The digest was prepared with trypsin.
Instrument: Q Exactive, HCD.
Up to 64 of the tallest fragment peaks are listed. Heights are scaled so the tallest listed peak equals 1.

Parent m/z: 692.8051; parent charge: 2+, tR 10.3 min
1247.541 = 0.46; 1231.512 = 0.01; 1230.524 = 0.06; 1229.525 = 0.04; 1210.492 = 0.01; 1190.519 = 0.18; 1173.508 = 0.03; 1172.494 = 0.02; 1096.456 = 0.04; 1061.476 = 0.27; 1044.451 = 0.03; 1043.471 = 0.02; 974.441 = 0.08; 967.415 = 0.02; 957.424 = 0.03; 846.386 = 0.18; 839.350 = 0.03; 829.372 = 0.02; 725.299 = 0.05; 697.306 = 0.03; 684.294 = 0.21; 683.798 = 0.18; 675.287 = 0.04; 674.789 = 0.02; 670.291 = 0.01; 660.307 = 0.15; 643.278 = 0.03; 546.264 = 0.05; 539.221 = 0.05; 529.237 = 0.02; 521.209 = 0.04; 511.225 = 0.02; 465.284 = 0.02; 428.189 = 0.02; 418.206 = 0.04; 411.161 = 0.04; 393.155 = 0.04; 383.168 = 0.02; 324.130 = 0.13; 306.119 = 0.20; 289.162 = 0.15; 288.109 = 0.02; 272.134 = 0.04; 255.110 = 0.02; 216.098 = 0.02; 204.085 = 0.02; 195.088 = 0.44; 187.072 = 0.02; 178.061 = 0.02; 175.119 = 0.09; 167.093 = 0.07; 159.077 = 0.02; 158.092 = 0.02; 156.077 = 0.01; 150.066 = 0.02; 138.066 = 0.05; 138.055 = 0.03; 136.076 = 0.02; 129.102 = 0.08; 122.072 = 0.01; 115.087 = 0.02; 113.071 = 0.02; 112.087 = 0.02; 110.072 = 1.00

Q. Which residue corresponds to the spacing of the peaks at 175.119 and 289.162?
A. Delta = 114.043; match: asparagine (N) (residue mass 114.043).

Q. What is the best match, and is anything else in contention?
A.
* HGESQWNQENR | firm, 99%

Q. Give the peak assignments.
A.
ion	m/z
y1	175.119
y2	289.162
y3	418.206
y4	546.264
y5	660.307
y6	846.386
y7	974.441
y8	1061.476
y9	1190.519
y10	1247.541
b2	195.088
b3	324.130
b4	411.161
b5	539.221
b6	725.299
b7	839.350
b9	1096.456
b10	1210.492
y1-NH3	158.092
y2-NH3	272.134
y4-NH3	529.237
y5-NH3	643.278
y7-NH3	957.424
y8-H2O	1043.471
y8-NH3	1044.451
y10-H2O	1229.525
y10-NH3	1230.524
b3-H2O	306.119
b4-H2O	393.155
b5-H2O	521.209
a2	167.093
a4	383.168
a5	511.225
a6	697.306
precursor-H2O²⁺	683.798
precursor-NH3²⁺	684.294
internal GE-CO	159.077
internal GE	187.072
internal SQ	216.098
H immonium	110.072
R-NH3 immonium	112.087

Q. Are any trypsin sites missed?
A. Missed sites: 0.

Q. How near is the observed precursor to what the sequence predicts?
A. The m/z calculates to 692.8031, so the error is +2.9 ppm.

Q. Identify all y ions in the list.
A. y1, y2, y3, y4, y5, y6, y7, y8, y9 and y10.